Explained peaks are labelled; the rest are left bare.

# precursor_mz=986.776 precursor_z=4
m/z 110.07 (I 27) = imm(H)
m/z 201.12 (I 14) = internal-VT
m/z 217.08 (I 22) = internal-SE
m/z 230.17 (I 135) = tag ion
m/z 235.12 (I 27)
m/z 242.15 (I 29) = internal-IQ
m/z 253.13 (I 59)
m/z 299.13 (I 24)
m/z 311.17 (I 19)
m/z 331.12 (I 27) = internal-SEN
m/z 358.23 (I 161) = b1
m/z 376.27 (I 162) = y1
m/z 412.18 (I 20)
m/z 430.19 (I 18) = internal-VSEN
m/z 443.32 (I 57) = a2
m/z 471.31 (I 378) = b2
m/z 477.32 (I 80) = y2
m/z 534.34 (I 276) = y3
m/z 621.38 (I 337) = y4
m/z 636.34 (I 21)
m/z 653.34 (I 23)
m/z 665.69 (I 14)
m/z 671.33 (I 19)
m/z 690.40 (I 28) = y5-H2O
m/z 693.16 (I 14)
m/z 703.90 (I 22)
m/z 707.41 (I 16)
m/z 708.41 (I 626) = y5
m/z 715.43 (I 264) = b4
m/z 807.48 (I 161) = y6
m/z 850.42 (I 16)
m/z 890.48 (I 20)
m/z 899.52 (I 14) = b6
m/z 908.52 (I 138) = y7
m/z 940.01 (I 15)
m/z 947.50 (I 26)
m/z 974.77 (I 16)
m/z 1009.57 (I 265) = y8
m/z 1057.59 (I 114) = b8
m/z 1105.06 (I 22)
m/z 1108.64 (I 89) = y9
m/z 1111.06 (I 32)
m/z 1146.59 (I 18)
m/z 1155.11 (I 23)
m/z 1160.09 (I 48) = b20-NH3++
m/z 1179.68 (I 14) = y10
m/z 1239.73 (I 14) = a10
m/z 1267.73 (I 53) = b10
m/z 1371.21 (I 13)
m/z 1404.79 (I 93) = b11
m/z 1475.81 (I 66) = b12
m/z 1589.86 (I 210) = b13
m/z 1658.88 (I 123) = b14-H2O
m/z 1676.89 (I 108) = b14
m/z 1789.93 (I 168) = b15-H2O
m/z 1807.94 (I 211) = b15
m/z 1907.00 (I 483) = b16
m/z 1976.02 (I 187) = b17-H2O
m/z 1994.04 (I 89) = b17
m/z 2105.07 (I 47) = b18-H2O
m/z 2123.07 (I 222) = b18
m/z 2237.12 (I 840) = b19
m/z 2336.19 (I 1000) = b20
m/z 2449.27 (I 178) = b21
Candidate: [+229.1629]-QIPFPSGTPLHANSMVSENVIQSTAVTTVSSGTK[+229.1629]
How sure: 99%
Modifications: a TMT 6/10/11-plex tag on the N-terminus and a TMT 6/10/11-plex tag on K34
Elemental formula: C166[13C]8H285N43[15N]2O56S
Calculated monoisotopic mass: 3943.0767 Da
Cleavages seen: 27 of 33
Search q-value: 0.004
Order not shown by the fragments: P3-F4, P5-S6, G7-T8, P9-L10, Q22-T24

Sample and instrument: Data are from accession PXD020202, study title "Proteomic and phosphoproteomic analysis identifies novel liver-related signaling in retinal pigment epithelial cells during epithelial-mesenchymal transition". Taxonomy: Homo sapiens. Experimental condition: strain: hiPSC-derived retinal pigment epithelium (from IMR-90 fibroblast iPSCs); material: cells. Digested with trypsin. Source instrument: Q Exactive. Multiply charged fragments may be listed at their singly charged m/z, since the data were charge-deconvoluted.